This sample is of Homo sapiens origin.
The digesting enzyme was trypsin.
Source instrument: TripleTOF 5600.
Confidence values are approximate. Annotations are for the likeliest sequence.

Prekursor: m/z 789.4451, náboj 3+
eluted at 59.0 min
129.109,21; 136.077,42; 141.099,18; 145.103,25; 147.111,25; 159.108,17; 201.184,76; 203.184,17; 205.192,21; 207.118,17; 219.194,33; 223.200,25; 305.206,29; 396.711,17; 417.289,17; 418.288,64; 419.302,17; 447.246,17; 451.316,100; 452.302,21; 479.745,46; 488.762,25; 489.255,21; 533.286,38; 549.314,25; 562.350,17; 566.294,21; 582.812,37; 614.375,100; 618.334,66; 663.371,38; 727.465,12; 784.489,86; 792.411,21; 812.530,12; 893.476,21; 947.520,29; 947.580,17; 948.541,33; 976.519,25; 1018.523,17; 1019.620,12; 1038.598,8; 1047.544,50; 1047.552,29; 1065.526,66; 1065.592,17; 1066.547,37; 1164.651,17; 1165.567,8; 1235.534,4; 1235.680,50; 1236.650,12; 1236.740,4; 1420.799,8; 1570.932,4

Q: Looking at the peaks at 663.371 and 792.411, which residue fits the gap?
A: Observed difference: 129.040. Matching residue: glutamate (E). Residue mass: 129.043.

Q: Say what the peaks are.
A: 136.077 = immonium Y, 451.316 = y1, 614.375 = y2, 663.371 = b3, 727.465 = y3, 784.489 = y4, 792.411 = b4, 893.476 = b5, 976.519 = b6-H2O, 1047.544 = b7-H2O, 1235.680 = b9

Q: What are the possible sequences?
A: [iTRAQ8plex]-LMNETTAVALAYGIYK[iTRAQ8plex]
Conf.: 0.99
Also possible: none found